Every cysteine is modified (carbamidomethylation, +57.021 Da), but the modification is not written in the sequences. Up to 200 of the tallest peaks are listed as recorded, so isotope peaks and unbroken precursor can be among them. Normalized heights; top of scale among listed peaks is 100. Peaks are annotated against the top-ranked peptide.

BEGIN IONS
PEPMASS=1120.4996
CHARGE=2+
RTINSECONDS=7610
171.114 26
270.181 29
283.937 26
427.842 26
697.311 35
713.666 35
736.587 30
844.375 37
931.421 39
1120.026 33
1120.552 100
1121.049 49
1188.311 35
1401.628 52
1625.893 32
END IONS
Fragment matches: y6 at 697.311; y7 +F at 844.375; y8 +S at 931.421; y13 at 1401.628; b2 +IG at 171.114; b3 +V at 270.181
What it could be:
1) IGVFCDFDGGQLSFYDANSK | 90%
PTMs: only the fixed ones | Molecular formula: C100H142N24O33S | Precursor mass error: -2.0 ppm | Bonds covered: 6 of 19 | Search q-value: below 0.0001 | From protein: FSD1-like protein (FSD1L, Q9BXM9) | Taxon: Homo sapiens | Order not fixed by the main ion series: I1-G2, F4-F7, D8-L12, Y15-K20

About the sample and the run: The material is from Homo sapiens. Experimental condition: material: retinal pigment epithelium, organelle-enriched fraction; clinical group: early AMD (Minnesota Grading System stage 2). The enzyme used for digestion was trypsin. Measured on Orbitrap Fusion Lumos.